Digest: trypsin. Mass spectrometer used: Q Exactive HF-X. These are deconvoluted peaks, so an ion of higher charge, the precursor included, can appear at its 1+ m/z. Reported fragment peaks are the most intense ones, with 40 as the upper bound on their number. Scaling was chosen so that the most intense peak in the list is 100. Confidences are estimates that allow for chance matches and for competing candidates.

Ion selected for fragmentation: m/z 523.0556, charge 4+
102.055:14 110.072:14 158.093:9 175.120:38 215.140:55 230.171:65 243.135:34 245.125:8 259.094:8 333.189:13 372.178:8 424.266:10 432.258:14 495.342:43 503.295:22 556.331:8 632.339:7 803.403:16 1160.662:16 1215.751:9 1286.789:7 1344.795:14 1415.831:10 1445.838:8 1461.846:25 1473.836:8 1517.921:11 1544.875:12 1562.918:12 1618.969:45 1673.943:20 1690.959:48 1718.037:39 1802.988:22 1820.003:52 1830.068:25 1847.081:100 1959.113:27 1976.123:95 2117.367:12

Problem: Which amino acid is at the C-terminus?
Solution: It is arginine (R).

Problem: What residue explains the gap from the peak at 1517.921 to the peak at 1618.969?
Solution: Subtraction gives 101.048, which matches the residue mass of threonine (T) (101.048).

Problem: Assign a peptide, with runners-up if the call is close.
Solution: IEEVTK(tmt)K(tmt)GNEAVASR (confidence 99%)

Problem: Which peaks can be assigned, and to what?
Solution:
1847.081,y13
1976.123,y14
230.171,whole tag
215.140,a2
1618.969,y11
1718.037,y12
175.120,y1
243.135,b2
1959.113,y14-17
1830.068,y13-17
503.295,y5
1160.662,y9
803.403,y8
102.055,imm. E
432.258,y4
333.189,y3
1517.921,y10
158.093,y1-17
259.094,internal EE
245.125,y2-17
372.178,b3
632.339,y6

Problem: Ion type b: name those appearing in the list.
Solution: b2 and b3.